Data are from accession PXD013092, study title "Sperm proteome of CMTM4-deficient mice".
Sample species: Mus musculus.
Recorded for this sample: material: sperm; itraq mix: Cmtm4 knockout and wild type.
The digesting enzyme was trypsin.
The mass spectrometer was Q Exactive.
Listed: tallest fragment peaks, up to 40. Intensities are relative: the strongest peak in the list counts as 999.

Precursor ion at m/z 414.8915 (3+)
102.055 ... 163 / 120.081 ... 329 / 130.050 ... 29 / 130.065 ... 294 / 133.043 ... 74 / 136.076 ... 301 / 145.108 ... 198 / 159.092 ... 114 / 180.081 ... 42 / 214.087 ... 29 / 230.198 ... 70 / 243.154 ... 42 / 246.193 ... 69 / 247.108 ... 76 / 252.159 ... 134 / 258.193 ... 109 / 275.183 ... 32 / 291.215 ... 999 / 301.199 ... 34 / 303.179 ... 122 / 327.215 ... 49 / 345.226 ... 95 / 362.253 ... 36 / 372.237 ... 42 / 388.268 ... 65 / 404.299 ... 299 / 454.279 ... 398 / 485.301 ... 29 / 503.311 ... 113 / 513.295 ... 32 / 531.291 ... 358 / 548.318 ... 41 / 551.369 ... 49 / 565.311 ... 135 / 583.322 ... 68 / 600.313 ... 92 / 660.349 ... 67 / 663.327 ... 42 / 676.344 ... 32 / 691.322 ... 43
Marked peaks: 291.215 = y1+ +K[+144.1021], 454.279 = y2+ +Y, 583.322 = y3+ +E, 258.193 = b1+ +[+144.1021]-I, 345.226 = b2+ +S, 660.349 = b4+ +WE, 565.311 = y3-H2O+, 327.215 = b2-H2O+, 513.295 = b3-H2O+, 230.198 = a1+, 503.311 = a3+, 102.055 = imm. E, 136.076 = imm. Y, 159.092 = imm. W, 145.108 = whole tag
Peptide: [+144.1021]-ISWEEYK[+144.1021]
Probability: 99%
Competing matches: none close
Chemical formula: C53[13C]6H87N11[15N]2O16
Monoisotopic mass: 1241.6536 Da
Precursor mass error: -0.7 ppm
Matched intensity: 54%
Bonds covered: 5 of 6
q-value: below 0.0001
Protein: Reticulocalbin-1 (Rcn1, Q05186)
Protein positions: 129-135